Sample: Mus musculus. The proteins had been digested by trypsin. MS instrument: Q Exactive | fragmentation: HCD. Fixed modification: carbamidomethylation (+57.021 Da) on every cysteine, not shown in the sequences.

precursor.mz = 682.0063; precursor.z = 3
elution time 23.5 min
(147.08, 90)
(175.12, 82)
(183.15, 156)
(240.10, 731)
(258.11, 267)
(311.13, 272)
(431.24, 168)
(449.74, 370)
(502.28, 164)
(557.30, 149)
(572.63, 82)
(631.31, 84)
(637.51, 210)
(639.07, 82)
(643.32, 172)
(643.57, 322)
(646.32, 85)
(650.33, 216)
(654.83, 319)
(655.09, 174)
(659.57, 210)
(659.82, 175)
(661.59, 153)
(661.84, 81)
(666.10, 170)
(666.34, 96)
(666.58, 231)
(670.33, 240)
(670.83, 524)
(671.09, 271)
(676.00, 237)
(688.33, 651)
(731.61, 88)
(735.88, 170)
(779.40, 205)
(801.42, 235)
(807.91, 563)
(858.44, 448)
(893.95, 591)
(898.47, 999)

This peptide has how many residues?
Residue count: 20.

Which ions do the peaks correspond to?
175.12 [y_1 +R]; 431.24 [y_5]; 502.28 [y_6 +A]; 631.31 [y_7 +E]; 688.33 [y_8 +G]; 801.42 [y_9 +L]; 898.47 [y_10 +P]; 449.74 [y_10^2]; 557.30 [y_12^2 +SK]; 735.88 [y_14^2 +K[GG]D]; 779.40 [y_15^2 +S]; 807.91 [y_16^2 +G]; 858.44 [y_17^2 +T]; 572.63 [y_17^3]; 893.95 [y_18^2 +A]; 258.11 [b_2 +EQ]; 670.33 [y_8-18]; 240.10 [b_2-18]; 311.13 [b_3-18]; 676.00 [parent-18^3]

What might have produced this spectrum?
EQATGSK[GG]DSKPLGEAGAAGR
Posterior probability: 90%
Alternatives: EQATGSKDSK[GG]PLGEAGAAGR, 10%
The peaks do not settle the modification site.